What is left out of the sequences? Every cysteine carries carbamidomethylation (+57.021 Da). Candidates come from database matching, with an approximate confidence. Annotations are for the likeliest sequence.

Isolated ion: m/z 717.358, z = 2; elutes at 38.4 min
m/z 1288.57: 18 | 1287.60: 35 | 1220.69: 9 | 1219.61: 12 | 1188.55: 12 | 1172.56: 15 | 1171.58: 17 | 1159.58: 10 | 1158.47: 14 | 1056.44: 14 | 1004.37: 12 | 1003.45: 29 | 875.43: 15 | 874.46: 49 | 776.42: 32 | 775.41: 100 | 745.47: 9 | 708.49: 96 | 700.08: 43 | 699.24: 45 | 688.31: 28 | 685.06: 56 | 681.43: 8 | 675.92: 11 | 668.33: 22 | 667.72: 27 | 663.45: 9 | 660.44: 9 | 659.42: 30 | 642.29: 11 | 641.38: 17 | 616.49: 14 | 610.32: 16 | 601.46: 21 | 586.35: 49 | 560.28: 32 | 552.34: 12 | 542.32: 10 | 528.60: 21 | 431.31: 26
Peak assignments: 688.31 = y6, 775.41 = y7, 874.46 = y8, 1219.61 = y11, 610.32 = y11++, 659.42 = b6, 1188.55 = b11, 1287.60 = b12, 601.46 = y11-H2O++, 641.38 = b6-H2O, 1171.58 = b11-NH3, 431.31 = y4 or b4, 542.32 = y5-H2O or b5-H2O, 560.28 = y5 or b5, 1003.45 = b9 or y9, 708.49 = precursor-H2O++, 660.44 = b6 iso1, 776.42 = y7 iso1, 875.43 = y8 iso1, 1172.56 = b11-NH3 iso1, 1220.69 = y11 iso1, 1288.57 = b12 iso1
Best hit: LTSEEVSQEGQVK [99%]
Molecular formula: C59H100N16O25 | Matched intensity: 62% | Observed mass: 1432.701 Da | Order taken from the database: L1-T2, S3-E5, Q8-Q11

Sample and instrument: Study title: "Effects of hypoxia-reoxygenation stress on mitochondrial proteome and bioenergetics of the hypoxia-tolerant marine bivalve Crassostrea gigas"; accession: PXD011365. Sample species: Magallana gigas. Experimental condition: material: gill mitochondria; extract: phosphoprotein-enriched mitochondrial proteins. Proteolysis was carried out with trypsin. Fragmentation = CID. The fragment scans are low resolution (about ±0.5 m/z).